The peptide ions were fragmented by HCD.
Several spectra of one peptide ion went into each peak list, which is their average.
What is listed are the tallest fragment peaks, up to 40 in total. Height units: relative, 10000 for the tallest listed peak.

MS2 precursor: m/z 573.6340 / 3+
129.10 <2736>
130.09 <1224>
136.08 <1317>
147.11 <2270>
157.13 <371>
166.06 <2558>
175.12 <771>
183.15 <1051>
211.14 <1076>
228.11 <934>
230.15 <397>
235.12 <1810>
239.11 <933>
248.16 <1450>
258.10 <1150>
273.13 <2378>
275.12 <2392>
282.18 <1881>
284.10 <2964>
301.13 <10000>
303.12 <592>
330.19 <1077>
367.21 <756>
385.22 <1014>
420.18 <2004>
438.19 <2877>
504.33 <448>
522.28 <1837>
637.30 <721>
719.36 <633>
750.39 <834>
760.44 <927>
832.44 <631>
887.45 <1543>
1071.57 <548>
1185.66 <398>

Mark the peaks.
301.13 [b2+], 438.19 [b3+], 129.10 [y1-H2O+], 275.12 [int. HH], 273.13 [a2+], 147.11 [y1+], 420.18 [b3-H2O+], 282.18 [int. PLA], 522.28 [y4+], 235.12 [int. HP], 887.45 [y7+], 248.16 [y2+], 136.08 [imm(Y)], 130.09 [y1-NH3+], 211.14 [int. PL], 183.15 [int. PL-CO], 385.22 [y3+], 239.11 [int. HT], 750.39 [y6+], 367.21 [y3-H2O+], 637.30 [y5+], 719.36 [b6+], 832.44 [b7+], 1071.57 [y9+], 230.15 [y2-H2O+]

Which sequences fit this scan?
YHHPLAIHLDHHTK [confident, 99%]

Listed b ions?
b2, b3, b6 and b7.

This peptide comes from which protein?
D-tagatose-1,6-bisphosphate aldolase subunit GatY (gatY, P0C8J6), residues 73 to 86.